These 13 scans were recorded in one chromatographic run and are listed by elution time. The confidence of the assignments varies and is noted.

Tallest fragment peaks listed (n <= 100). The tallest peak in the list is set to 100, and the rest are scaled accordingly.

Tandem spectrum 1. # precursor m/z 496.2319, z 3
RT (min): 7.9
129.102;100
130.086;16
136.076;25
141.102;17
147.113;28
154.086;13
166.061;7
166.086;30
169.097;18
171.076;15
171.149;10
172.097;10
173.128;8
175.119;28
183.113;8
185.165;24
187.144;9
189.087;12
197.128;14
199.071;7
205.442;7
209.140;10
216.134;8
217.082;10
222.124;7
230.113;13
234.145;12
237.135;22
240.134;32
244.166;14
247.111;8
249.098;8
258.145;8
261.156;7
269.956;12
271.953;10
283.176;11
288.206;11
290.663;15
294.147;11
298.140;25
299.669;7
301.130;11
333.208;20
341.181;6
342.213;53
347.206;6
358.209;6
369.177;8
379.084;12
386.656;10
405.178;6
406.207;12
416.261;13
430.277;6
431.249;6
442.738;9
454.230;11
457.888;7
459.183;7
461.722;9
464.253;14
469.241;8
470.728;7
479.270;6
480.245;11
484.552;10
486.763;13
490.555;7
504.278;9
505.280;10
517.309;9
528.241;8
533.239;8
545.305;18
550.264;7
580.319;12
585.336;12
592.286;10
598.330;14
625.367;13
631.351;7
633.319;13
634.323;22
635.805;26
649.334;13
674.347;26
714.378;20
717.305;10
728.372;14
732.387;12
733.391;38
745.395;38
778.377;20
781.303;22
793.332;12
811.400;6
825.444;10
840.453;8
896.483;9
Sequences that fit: {"N(+0.98)TSKDEHEELQR": "90%"}
Peak labels: 175.12 (y1), 189.09 (a2), 199.07 (b2-H2O), 217.08 (b2), 406.21 (y6 2+), 416.26 (y3), 457.89 (y11 3+), 461.72 (y7-H2O 2+), 470.73 (y7 2+), 490.56 (parent-NH3 3+), 528.24 (y8 2+), 545.31 (y4), 592.29 (y9 2+), 635.81 (y10 2+), 674.35 (y5), 811.40 (y6)

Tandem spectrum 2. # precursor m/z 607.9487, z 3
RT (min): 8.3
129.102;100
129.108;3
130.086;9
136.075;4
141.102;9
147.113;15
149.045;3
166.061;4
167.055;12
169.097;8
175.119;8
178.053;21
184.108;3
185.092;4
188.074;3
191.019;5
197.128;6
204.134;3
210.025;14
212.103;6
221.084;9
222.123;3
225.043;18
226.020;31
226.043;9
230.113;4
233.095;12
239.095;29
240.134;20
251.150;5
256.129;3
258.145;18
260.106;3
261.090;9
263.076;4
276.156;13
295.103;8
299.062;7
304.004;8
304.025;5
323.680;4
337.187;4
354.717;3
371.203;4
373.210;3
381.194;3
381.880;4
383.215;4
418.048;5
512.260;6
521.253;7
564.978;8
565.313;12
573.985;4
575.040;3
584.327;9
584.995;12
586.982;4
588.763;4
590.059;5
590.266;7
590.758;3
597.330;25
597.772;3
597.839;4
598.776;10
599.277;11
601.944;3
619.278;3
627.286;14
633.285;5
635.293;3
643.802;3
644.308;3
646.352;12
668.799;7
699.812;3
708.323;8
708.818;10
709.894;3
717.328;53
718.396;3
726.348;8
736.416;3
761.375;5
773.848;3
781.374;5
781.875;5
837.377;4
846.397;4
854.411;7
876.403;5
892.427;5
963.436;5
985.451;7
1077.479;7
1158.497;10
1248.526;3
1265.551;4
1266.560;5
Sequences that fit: {"MEKPASTNSDDVRDEK": "99%"}
Peak labels: 129.10 (y1-H2O), 130.09 (y1-NH3), 147.11 (y1), 233.10 (a2), 256.13 (int(PAS)), 258.15 (y2-H2O), 261.09 (b2), 276.16 (y2), 323.68 (y5 2+), 371.20 (int(DVR)), 381.19 (y6 2+), 521.25 (y14 3+), 601.94 (parent-H2O 3+), 627.29 (b6-NH3), 633.29 (y11 2+), 644.31 (b6), 646.35 (y5), 668.80 (y12 2+), 708.32 (y13-H2O 2+), 708.82 (y13-NH3 2+), 717.33 (y13 2+), 761.38 (y6), 773.85 (b14 2+), 781.37 (y14 2+), 781.88 (y14 2+ iso1), 837.38 (y15-NH3 2+), 876.40 (y7), 963.44 (y8), 1077.48 (y9), 1248.53 (y11-NH3), 1265.55 (y11), 1266.56 (y11 iso1)

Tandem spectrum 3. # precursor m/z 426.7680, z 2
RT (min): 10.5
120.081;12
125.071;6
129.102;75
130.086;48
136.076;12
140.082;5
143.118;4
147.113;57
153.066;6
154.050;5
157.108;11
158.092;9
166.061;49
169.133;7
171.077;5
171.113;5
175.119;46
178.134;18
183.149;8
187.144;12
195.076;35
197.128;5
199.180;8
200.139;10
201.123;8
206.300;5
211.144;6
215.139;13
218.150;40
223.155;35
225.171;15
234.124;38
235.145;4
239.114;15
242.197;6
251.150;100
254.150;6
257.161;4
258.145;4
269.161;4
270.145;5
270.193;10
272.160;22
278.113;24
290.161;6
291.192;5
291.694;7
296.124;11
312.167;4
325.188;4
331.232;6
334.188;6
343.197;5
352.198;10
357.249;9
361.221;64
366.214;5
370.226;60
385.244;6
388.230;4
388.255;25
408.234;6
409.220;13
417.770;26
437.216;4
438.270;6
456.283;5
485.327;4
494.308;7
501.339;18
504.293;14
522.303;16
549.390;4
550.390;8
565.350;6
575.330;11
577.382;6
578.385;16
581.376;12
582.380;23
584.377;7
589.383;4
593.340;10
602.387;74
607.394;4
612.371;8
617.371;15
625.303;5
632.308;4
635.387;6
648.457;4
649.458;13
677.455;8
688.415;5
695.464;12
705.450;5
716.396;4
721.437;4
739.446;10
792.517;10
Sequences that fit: {"LHTLGLAK": "99%"}
Peak labels: 129.10 (y1-H2O), 130.09 (y1-NH3), 143.12 (int(LG-CO)), 147.11 (y1), 171.11 (int(LG)), 187.14 (int(TL-CO)), 197.13 (int(TL-H2O)), 200.14 (y2-H2O), 201.12 (y2-NH3), 215.14 (int(TL)), 218.15 (y2), 223.16 (a2), 239.11 (int(HT)), 251.15 (b2), 254.15 (int(TLG-H2O)), 272.16 (int(TLG)), 331.23 (y3), 334.19 (b3-H2O), 352.20 (b3), 361.22 (y7-H2O 2+), 370.23 (y7 2+), 385.24 (int(TLGL)), 388.26 (y4), 409.22 (int(HTLG)), 494.31 (a5), 501.34 (y5), 504.29 (b5-H2O), 522.30 (b5), 584.38 (y6-H2O), 602.39 (y6), 607.39 (a6), 617.37 (b6-H2O), 635.39 (b6), 688.42 (b7-H2O), 721.44 (y7-H2O), 739.45 (y7)

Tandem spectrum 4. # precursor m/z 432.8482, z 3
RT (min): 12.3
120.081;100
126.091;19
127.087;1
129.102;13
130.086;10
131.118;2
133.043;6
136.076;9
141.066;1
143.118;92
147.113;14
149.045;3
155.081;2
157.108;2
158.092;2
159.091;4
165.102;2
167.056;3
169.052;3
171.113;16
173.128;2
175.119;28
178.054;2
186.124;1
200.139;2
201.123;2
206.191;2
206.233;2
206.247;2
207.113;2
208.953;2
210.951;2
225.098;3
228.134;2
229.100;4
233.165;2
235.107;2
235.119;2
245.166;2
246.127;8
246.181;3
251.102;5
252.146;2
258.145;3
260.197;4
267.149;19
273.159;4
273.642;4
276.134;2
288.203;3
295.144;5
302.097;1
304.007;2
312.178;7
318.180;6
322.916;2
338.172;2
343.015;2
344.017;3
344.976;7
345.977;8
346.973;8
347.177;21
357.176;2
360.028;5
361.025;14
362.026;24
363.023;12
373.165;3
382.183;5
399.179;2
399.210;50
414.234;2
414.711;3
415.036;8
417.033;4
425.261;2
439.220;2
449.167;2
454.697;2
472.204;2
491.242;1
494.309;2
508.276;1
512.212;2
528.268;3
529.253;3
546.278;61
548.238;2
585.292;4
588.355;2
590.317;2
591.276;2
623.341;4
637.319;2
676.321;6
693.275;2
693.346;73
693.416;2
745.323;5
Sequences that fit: {"C(+57.02)LDYC(+57.02)C(+57.02)HLR": "90%"}
Peak labels: 133.04 (a1), 136.08 (Imm-Y), 157.11 (y1-H2O), 158.09 (y1-NH3), 175.12 (y1), 246.13 (a2), 288.20 (y2), 373.17 (y5 2+), 425.26 (y3), 454.70 (y6 2+), 512.21 (y7 2+), 585.29 (y4), 745.32 (y5)

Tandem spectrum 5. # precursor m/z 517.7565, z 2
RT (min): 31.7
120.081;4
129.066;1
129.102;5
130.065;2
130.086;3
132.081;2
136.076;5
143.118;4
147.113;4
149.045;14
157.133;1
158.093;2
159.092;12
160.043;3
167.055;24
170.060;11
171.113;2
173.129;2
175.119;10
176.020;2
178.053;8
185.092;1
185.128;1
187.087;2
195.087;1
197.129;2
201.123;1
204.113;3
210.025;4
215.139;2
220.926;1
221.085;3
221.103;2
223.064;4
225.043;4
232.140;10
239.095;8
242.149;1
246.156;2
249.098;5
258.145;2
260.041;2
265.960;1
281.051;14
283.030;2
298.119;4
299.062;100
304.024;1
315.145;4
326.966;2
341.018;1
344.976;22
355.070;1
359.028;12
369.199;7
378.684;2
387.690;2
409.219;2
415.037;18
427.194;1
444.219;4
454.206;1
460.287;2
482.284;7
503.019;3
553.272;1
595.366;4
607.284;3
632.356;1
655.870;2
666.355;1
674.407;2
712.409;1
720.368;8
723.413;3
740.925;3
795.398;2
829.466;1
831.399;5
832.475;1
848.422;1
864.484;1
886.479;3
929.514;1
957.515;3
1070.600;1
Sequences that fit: {"WQLYPDGR": "95%"}
Peak labels: 136.08 (Imm-Y), 158.09 (y1-NH3), 159.09 (Imm-W), 175.12 (y1), 232.14 (y2), 298.12 (b2-NH3), 315.15 (b2), 427.19 (y4-NH3), 444.22 (y4), 607.28 (y5), 720.37 (y6), 831.40 (y7-NH3), 848.42 (y7)

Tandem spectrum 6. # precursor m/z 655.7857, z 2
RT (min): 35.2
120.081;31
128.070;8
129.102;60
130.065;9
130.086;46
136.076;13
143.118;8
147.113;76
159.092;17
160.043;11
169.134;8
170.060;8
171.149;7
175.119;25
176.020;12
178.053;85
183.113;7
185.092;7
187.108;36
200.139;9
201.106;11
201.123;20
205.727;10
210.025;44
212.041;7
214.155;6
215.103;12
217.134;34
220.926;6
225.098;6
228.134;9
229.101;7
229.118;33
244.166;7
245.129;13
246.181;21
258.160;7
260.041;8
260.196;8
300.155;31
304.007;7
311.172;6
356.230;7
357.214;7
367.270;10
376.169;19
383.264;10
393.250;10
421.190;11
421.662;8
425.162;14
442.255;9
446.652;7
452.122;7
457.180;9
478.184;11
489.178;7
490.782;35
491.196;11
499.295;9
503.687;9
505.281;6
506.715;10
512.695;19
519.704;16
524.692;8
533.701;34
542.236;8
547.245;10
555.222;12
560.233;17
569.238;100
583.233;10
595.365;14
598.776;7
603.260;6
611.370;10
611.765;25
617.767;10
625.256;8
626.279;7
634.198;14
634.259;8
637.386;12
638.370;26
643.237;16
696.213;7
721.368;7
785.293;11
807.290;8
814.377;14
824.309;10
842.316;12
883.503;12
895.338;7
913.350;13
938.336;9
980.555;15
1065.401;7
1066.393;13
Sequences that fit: {"DLAVAGPEMQVK with an iron(III) ion in place of three protons (+52.911 Da); the site is not settled": "40%"}
Peak labels: 129.10 (y1-H2O), 130.09 (y1-NH3), 147.11 (y1), 201.12 (a2), 229.12 (b2), 246.18 (y2), 300.16 (b3), 356.23 (y3-H2O), 357.21 (y3-NH3), 505.28 (y4)

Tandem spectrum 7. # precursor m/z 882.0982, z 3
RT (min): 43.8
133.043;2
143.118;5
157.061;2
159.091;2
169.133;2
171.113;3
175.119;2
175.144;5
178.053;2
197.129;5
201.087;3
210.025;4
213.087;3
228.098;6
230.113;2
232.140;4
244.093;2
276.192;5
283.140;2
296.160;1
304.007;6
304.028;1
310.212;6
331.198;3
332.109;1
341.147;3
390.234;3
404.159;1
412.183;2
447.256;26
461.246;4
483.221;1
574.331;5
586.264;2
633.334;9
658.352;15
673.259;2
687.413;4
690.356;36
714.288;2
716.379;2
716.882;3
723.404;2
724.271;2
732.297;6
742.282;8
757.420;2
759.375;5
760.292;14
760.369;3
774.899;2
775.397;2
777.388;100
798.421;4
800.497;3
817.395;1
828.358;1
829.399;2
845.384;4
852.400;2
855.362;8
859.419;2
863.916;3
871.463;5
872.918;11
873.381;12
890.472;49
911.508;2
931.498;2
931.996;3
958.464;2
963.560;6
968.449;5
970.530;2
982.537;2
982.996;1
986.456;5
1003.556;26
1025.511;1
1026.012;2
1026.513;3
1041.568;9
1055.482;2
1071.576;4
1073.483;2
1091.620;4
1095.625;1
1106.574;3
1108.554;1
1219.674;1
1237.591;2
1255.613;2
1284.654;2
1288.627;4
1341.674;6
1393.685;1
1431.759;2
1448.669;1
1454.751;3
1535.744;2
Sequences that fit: {"AVSDGYSCVTLGGDHSLAIGTISGHAR": "90%"}
Peak labels: 143.12 (a2), 171.11 (b2), 175.12 (y1), 412.18 (b5-H2O), 447.26 (y9-H2O 2+), 774.90 (y16 2+), 775.40 (y16 2+ iso1), 798.42 (y8), 911.51 (y9), 931.50 (y19 2+), 932.00 (y19 2+ iso1), 982.54 (y10), 983.00 (y20 2+), 1026.51 (y21 2+), 1095.63 (y11), 1237.59 (y25 2+)

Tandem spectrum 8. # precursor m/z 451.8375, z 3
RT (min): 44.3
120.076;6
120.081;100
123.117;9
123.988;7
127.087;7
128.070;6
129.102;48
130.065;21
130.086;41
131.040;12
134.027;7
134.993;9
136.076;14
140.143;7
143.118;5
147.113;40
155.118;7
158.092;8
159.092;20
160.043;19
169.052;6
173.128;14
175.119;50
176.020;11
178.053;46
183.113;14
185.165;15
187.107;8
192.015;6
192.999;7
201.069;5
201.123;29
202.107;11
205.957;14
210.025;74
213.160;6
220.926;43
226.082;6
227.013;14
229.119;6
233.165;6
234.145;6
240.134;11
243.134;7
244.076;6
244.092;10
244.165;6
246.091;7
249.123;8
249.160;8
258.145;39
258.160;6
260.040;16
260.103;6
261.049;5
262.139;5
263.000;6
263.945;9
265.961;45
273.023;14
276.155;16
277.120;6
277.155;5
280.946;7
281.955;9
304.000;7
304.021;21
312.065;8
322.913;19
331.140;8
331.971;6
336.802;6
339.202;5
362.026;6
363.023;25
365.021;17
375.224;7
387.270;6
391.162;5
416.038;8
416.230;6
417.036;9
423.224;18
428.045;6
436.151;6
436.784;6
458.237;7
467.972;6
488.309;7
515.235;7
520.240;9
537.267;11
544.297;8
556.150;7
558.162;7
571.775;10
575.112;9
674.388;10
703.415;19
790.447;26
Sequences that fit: {"MNEFLENFEK with an iron(III) ion in place of three protons (+52.911 Da) (unlocalised)": "90%"}
Peak labels: 120.08 (Imm-F), 129.10 (y1-H2O), 130.09 (y1-NH3), 147.11 (y1), 246.09 (b2), 258.15 (y2-H2O), 276.16 (y2), 391.16 (int(ENF)), 423.22 (y3), 428.05 (b3), 520.24 (y4-NH3), 537.27 (y4), 575.11 (b4)

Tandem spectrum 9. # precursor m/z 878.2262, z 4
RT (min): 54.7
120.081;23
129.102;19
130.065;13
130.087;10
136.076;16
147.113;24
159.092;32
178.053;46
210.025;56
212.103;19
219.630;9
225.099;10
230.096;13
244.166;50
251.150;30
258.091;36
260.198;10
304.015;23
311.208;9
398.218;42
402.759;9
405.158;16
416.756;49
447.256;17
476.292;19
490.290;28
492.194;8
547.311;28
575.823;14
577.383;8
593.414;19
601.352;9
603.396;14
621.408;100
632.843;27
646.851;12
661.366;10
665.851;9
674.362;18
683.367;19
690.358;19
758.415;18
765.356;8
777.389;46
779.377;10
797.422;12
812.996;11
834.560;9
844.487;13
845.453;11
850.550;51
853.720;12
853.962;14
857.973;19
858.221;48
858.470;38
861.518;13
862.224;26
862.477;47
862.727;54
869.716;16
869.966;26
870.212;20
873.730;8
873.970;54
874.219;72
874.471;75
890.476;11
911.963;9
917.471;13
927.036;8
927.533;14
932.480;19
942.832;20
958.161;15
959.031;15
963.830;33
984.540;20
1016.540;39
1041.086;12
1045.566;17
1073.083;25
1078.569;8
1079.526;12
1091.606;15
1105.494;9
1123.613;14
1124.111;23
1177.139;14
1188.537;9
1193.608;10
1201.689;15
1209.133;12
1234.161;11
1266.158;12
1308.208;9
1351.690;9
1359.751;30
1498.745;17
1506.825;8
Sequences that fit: none found

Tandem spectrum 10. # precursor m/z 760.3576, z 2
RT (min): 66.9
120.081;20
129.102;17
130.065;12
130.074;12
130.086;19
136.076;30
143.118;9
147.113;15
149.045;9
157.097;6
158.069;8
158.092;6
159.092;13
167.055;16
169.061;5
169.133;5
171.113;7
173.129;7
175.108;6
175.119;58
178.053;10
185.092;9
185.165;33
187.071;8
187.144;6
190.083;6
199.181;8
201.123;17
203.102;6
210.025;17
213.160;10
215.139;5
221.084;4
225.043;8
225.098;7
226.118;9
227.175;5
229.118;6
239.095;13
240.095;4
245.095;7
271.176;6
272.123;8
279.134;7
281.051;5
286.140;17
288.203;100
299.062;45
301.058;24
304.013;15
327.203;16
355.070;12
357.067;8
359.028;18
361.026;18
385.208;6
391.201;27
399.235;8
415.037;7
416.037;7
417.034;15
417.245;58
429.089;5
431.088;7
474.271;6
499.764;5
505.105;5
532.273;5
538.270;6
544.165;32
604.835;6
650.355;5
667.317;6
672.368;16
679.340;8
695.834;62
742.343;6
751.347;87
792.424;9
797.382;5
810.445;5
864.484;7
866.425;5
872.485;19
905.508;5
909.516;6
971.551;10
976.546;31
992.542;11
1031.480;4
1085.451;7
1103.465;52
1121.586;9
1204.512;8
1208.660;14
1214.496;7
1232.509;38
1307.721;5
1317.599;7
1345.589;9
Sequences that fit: {"EGYGDALLFDELR with a sodium ion in place of a proton (+21.982 Da) (unlocalised)": "90%"}
Peak labels: 120.08 (Imm-F), 136.08 (Imm-Y), 158.09 (y1-NH3), 169.06 (b2-H2O), 175.12 (y1), 187.07 (b2), 199.18 (int(LL-CO)), 227.18 (int(LL)), 271.18 (y2-NH3), 288.20 (y2), 399.24 (y3-H2O), 417.25 (y3), 532.27 (y4), 544.17 (b5), 667.32 (y11 2+), 679.34 (y5), 695.83 (y12 2+), 751.35 (parent-H2O 2+), 792.42 (y6), 905.51 (y7), 976.55 (y8), 1085.45 (b10-H2O), 1103.47 (b10), 1204.51 (a11), 1214.50 (b11-H2O), 1232.51 (b11), 1317.60 (a12), 1345.59 (b12)

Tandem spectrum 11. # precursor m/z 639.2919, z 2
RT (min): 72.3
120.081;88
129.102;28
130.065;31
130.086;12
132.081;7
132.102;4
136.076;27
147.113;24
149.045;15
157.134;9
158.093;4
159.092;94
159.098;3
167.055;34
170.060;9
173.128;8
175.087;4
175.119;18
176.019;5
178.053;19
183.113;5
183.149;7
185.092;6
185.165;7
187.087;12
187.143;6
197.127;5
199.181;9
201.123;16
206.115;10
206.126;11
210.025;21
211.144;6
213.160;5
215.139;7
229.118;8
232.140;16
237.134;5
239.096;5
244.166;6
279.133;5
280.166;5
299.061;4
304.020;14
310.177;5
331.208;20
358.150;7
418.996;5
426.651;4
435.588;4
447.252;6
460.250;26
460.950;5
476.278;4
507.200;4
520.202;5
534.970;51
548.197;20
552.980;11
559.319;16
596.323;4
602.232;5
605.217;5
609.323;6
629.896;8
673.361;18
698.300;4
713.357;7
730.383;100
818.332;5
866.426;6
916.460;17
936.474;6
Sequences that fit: {"C(+39.99)AFWGNVEVGR": "70%"}
Peak labels: 120.08 (Imm-F), 158.09 (y1-NH3), 159.09 (Imm-W), 175.12 (y1), 201.12 (int(VE-CO)), 229.12 (int(VE)), 232.14 (y2), 280.17 (y5 2+), 331.21 (y3), 358.15 (int(WGN)), 460.25 (y4), 520.20 (a4), 548.20 (b4), 559.32 (y5), 605.22 (b5), 673.36 (y6), 713.36 (y7-NH3), 730.38 (y7), 818.33 (b7), 916.46 (y8)

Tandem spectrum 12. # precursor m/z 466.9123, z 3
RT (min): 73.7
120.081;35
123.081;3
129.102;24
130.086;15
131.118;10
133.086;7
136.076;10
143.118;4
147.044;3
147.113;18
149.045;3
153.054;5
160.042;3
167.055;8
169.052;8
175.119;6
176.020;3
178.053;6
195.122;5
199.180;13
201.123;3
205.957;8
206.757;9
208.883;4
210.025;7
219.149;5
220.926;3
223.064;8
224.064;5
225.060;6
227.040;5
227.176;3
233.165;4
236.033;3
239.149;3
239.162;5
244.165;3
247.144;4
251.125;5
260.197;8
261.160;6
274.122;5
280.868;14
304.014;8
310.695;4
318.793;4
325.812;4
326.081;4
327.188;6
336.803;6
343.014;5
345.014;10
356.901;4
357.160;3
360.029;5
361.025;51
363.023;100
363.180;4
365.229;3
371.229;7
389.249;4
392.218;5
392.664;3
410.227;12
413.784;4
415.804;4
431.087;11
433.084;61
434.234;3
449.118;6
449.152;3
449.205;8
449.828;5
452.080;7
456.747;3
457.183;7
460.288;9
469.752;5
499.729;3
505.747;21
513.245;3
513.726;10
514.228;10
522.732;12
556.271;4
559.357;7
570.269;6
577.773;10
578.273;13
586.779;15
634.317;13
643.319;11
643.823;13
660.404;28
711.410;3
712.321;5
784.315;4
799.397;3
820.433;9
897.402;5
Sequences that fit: {"ILFVVDGLDELK + a potassium ion in place of a proton (+37.956 Da) (site open)": "90%"}
Peak labels: 120.08 (Imm-F), 129.10 (y1-H2O), 130.09 (y1-NH3), 147.11 (y1), 195.12 (y3 2+), 199.18 (a2), 227.18 (b2), 260.20 (y2), 371.23 (y3-H2O), 513.25 (y9 2+), 577.77 (y10-H2O 2+), 578.27 (y10-NH3 2+), 586.78 (y10 2+), 634.32 (y11-H2O 2+), 643.32 (y11 2+), 643.82 (y11 2+ iso1)

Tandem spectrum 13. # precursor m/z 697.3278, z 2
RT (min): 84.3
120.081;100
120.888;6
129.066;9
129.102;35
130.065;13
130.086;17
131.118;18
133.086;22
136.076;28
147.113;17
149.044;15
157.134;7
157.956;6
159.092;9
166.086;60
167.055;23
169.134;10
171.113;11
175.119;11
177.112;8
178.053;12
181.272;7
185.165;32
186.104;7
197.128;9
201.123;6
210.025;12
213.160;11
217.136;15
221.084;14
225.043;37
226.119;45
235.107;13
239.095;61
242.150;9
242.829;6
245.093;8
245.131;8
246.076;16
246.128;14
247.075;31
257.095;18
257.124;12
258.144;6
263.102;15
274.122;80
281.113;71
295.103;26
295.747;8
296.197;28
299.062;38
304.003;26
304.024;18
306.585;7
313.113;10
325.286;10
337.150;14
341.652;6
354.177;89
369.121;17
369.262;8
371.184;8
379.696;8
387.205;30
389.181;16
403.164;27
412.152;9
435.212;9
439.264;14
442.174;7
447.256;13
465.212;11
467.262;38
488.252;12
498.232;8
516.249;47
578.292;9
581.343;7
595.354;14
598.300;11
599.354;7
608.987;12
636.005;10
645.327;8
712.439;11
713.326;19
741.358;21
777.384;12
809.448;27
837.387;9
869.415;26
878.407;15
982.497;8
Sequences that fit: {"LC(+57.02)LEPQQLMDF": "99%"}
Peak labels: 120.08 (Imm-F), 166.09 (y1), 246.13 (a2), 263.10 (y2-H2O), 274.12 (b2), 281.11 (y2), 354.18 (int(PQQ)), 387.21 (b3), 403.16 (int(C(+57.02)LE)), 412.15 (y3), 467.26 (int(PQQL)), 488.25 (a4), 498.23 (b4-H2O), 516.25 (b4), 598.30 (int(PQQLM)), 713.33 (int(PQQLMD)), 741.36 (b6), 869.42 (b7), 878.41 (y7), 982.50 (b8)

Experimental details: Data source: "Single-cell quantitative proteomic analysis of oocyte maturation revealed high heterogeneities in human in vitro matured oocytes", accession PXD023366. Species: Homo sapiens. The sample: material: oocyte (single cell); time: germinal vesicle stage; treatment: none (immature). Digestion of the proteins employed trypsin. The measurements used Q Exactive HF as the mass spectrometer and HCD for fragmentation.